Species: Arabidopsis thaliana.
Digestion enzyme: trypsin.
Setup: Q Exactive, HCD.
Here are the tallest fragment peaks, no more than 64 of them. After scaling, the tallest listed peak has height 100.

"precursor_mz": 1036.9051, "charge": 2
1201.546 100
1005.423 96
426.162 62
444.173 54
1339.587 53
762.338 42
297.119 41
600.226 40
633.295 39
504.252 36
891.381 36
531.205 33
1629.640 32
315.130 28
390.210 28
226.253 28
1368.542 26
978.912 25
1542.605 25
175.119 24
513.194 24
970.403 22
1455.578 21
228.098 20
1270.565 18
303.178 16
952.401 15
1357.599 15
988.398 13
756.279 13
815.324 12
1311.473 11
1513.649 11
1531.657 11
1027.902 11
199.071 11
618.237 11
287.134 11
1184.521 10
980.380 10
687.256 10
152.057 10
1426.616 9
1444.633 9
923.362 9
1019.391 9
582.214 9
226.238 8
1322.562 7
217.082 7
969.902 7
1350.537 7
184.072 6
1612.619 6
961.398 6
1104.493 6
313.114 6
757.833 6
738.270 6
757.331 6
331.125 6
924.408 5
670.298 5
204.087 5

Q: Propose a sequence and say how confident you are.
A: [Acetyl]-ANSESSSS[Phospho]PVNEEENSQR, probability 99%

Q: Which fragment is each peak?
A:
ion	m/z
y1	175.119
y2	303.178
y3	390.210
y4	504.252
y5	633.295
y6	762.338
y7	891.381
y8	1005.423
y9	1104.493
y10	1201.546
y11	1368.542
y12	1455.578
y13	1542.605
y14	1629.640
y14(2+)	815.324
y16(2+)	923.362
y17(2+)	980.380
b2	228.098
b3	315.130
b4	444.173
b5	531.205
b6	618.237
b12	1311.473
y8-NH3	988.398
y10-NH3	1184.521
y11-H3PO4	1270.565
y11-H2O	1350.537
y12-H3PO4	1357.599
y13-H3PO4	1444.633
y14-H3PO4	1531.657
y14-NH3	1612.619
b3-H2O	297.119
b4-H2O	426.162
b5-H2O	513.194
b6-H2O	600.226
b7-H2O	687.256
b10-H3PO4	970.403
a3	287.134
parent-H2O(2+)	1027.902
int. SE-H2O	199.071
int. SE	217.082
int. NSE-H2O	313.114
int. NSE	331.125

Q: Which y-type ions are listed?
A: y1, y2, y3, y4, y5, y6, y7, y8, y9, y10, y11, y12, y13, y14, y16 and y17.